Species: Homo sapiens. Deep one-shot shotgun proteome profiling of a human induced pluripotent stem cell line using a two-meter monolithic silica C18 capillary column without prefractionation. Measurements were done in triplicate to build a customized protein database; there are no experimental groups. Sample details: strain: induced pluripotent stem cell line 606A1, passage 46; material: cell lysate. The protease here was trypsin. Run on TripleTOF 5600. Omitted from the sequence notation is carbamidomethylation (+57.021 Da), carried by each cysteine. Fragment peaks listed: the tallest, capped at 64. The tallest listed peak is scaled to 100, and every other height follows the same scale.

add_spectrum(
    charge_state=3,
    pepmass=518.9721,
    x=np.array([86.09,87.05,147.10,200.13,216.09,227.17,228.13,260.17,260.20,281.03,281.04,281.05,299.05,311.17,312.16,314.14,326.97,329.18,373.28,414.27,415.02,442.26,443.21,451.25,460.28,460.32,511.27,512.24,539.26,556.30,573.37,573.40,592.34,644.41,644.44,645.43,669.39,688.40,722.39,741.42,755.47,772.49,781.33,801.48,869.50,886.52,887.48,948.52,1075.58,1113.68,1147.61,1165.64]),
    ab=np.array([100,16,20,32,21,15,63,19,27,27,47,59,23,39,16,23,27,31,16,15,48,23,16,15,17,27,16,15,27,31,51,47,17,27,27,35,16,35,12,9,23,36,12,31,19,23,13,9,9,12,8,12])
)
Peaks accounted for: 260.20 y2 | 373.28 y3 | 460.32 y4 | 573.40 y5 | 644.44 y6 | 772.49 y7 | 886.52 y8 | 1113.68 y10 | 329.18 b3 | 442.26 b4 | 669.39 b6 | 755.47 y7-NH3 | 869.50 y8-NH3 | 311.17 b3-H2O | 1165.64 b11-NH3 | 414.27 a4 | 314.14 int NQA | 87.05 imm N
Call: ITNININQALSILK
Probability: 0.99
Next best: n/a
Monoisotopic mass: 1553.9141 Da
Intensity explained: 32%
Bonds covered: 9 of 13
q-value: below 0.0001
From protein: Kinetochore-associated protein 1 (KNTC1, P50748)
Protein positions: 1544-1557
Organism: Homo sapiens
Precursor neutral mass: 1553.894 Da